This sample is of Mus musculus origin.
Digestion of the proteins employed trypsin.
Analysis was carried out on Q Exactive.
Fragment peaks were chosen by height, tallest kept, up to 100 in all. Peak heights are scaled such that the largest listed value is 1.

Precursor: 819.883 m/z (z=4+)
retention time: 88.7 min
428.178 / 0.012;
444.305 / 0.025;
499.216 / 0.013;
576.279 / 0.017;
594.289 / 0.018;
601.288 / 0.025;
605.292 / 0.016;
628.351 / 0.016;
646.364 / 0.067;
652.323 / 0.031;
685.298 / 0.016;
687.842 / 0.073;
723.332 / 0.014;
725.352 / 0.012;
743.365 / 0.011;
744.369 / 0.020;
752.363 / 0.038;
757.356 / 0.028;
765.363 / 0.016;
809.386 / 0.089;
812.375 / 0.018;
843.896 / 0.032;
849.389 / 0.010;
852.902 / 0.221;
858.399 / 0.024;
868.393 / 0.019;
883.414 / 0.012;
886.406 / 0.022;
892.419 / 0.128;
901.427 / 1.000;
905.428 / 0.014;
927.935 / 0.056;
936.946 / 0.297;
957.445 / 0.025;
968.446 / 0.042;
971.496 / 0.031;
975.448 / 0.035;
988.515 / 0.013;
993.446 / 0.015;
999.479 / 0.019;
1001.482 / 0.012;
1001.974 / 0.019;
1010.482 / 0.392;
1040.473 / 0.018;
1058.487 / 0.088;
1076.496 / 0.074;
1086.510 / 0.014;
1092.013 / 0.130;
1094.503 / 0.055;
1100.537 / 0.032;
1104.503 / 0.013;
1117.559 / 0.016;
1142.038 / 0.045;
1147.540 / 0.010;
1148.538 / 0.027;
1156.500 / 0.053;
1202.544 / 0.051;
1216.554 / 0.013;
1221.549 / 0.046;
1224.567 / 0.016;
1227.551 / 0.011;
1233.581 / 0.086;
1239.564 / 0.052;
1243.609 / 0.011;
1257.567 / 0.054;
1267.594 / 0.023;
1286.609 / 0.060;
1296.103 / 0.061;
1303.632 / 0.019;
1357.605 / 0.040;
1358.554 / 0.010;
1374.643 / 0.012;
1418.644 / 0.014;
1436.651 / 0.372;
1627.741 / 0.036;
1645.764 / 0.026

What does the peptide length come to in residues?
Number of residues: 28.

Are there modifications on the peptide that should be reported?
No reportable modification.

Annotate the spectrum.
444.31 y3 | 646.36 y5 | 988.52 y8 | 1117.56 y9 | 1303.63 y10 | 652.32 y10++ | 687.84 y11++ | 752.36 y12++ | 809.39 y13++ | 852.90 y14++ | 901.43 y15++ | 601.29 y15+++ | 936.95 y16++ | 1010.48 y17++ | 1092.01 y18++ | 1267.59 y21++ | 1296.10 y22++ | 743.37 b7 | 993.45 b9 | 1094.50 b10 | 1257.57 b11 | 628.35 y5-H2O | 744.37 y6-NH3 | 971.50 y8-NH3 | 1100.54 y9-NH3 | 1286.61 y10-NH3 | 843.90 y14-H2O++ | 892.42 y15-H2O++ | 927.94 y16-H2O++ | 1001.48 y17-H2O++ | 1001.97 y17-NH3++ | 725.35 b7-H2O | 812.38 b8-H2O | 975.45 b9-H2O | 1076.50 b10-H2O | 1239.56 b11-H2O | 428.18 internal PSNE | 499.22 internal PSNEA | 685.30 internal PSNEAW

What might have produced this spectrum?
EEIEGKGSYTYFAPSNEAWENLDSDIRR, 99%

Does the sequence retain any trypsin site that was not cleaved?
Yes: after K6 and R27 (2 in all).

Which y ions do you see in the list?
y3, y5, y8, y9, y10, y11, y12, y13, y14, y15, y16, y17, y18, y21 and y22.

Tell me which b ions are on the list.
b7, b9, b10 and b11.

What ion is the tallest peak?
That's y15++ at m/z 901.427, in other words the last 15 residues (PSNEAWENLDSDIRR), charge 2+.